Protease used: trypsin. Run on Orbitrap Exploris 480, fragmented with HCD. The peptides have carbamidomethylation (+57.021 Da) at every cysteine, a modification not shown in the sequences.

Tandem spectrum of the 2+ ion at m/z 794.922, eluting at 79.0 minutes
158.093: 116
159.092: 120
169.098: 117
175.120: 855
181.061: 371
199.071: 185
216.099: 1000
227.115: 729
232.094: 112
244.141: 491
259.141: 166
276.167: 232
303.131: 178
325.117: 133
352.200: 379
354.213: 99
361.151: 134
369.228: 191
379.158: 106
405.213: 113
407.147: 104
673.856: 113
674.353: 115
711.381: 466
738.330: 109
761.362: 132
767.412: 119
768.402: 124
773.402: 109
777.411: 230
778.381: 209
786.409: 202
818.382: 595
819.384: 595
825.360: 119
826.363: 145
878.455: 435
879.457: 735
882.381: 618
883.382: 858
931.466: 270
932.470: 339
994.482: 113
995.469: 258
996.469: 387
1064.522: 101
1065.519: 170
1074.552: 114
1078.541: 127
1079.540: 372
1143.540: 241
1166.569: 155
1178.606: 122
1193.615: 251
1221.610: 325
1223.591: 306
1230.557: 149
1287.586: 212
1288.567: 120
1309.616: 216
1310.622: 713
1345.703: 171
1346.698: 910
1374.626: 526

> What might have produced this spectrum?
SRPALADGFGTFPPR
How sure: 90%
Close rivals: n/a

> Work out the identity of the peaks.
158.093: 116 y1-NH3
159.092: 120 ?
169.098: 117 ?
175.120: 855 y1
181.061: 371 ?
199.071: 185 ?
216.099: 1000 ?
227.115: 729 b2-NH3
232.094: 112 ?
244.141: 491 b2
259.141: 166 ?
276.167: 232 ?
303.131: 178 ?
325.117: 133 ?
352.200: 379 y3-NH3
354.213: 99 ?
361.151: 134 ?
369.228: 191 y3
379.158: 106 ?
405.213: 113 ?
407.147: 104 ?
673.856: 113 ?
674.353: 115 ?
711.381: 466 b7
738.330: 109 ?
761.362: 132 ?
767.412: 119 ?
768.402: 124 b8
773.402: 109 ?
777.411: 230 ?
778.381: 209 ?
786.409: 202 parent-NH3^2
818.382: 595 ?
819.384: 595 ?
825.360: 119 ?
826.363: 145 ?
878.455: 435 y8
879.457: 735 ?
882.381: 618 ?
883.382: 858 ?
931.466: 270 ?
932.470: 339 ?
994.482: 113 ?
995.469: 258 ?
996.469: 387 ?
1064.522: 101 y10
1065.519: 170 ?
1074.552: 114 ?
1078.541: 127 ?
1079.540: 372 ?
1143.540: 241 ?
1166.569: 155 ?
1178.606: 122 ?
1193.615: 251 ?
1221.610: 325 ?
1223.591: 306 ?
1230.557: 149 ?
1287.586: 212 ?
1288.567: 120 ?
1309.616: 216 ?
1310.622: 713 ?
1345.703: 171 y13
1346.698: 910 ?
1374.626: 526 ?